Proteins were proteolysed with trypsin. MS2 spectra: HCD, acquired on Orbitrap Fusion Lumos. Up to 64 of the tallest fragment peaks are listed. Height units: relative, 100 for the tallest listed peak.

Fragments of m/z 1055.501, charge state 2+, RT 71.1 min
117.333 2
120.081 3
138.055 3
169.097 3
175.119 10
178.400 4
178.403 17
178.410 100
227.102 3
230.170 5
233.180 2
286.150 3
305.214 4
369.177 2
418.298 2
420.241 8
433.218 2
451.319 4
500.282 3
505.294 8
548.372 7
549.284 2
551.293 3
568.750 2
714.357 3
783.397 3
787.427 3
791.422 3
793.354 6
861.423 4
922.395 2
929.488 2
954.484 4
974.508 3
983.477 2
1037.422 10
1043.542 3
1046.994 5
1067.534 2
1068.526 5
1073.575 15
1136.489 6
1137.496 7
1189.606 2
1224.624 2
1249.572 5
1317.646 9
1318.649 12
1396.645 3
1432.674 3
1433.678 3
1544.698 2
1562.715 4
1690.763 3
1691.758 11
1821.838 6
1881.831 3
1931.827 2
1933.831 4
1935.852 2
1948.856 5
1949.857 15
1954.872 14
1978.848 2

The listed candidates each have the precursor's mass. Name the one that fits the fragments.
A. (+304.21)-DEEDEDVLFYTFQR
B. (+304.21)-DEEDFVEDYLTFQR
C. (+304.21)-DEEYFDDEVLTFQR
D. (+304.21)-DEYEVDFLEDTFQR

A
The b and y ions that match come to 17 for A, 9 for B, 7 for C and 6 for D.

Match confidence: 99%
What each peak is:
175.12 → y(1)
551.29 → y(4)
714.36 → y(5)
861.42 → y(6)
974.51 → y(7)
1073.58 → y(8)
1317.65 → y(10)
1432.67 → y(11)
1690.76 → y(13)
420.24 → b(1)
549.28 → b(2)
793.35 → b(4)
922.40 → b(5)
1037.42 → b(6)
1136.49 → b(7)
1249.57 → b(8)
1396.65 → b(9)
286.15 → y(2)-NH3
433.22 → y(3)-NH3
1544.70 → y(12)-NH3
1046.99 → parent-NH3(2+)
120.08 → immonium F
305.21 → cleaved tag
1137.50 → b(7)+i
1318.65 → y(10)+i
1433.68 → y(11)+i